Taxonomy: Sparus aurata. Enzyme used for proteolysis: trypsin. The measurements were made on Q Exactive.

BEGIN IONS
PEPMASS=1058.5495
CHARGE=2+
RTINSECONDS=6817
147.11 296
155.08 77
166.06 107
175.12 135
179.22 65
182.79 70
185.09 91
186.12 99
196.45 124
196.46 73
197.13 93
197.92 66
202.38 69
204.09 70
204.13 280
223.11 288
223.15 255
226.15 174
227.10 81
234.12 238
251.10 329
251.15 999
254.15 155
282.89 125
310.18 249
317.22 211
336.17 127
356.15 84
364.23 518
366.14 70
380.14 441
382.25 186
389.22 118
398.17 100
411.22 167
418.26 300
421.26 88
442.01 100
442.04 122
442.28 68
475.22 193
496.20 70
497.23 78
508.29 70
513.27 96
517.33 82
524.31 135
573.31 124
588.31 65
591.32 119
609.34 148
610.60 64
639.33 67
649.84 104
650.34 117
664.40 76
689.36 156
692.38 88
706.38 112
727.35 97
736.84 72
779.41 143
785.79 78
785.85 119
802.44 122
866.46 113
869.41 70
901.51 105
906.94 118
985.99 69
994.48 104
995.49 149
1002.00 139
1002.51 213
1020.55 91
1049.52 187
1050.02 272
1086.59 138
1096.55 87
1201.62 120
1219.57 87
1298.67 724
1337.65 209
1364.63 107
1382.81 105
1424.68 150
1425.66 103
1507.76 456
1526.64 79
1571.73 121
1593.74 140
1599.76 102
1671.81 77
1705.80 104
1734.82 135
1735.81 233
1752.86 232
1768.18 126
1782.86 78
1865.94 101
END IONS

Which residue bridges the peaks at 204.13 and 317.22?
The peaks are 113.09 apart, matching leucine or isoleucine (L/I) with residue mass 113.08.

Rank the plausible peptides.
1. LHLGSTPNSLTESDFVTLGK: firm

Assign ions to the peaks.
147.11: y1
186.12: y2-H2O
204.13: y2
223.15: a2
251.15: b2
317.22: y3
364.23: b3
418.26: y4
421.26: b4
508.29: b5
513.27: int(PNSLT)
517.33: y5
591.32: b6-H2O
609.34: b6
664.40: y6
706.38: b7
866.46: y8
1002.00: y19++
1002.51: y19++ iso1
1020.55: b10
1050.02: precursor-NH3++
1096.55: y10
1507.76: y14
1599.76: b15
1752.86: y17
1782.86: b17-NH3
1865.94: y18

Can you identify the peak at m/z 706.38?
The signal at m/z 706.38 corresponds to b7, namely the first 7 residues (LHLGSTP), charge 1+.

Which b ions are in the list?
b2, b3, b4, b5, b6, b7, b10 and b15.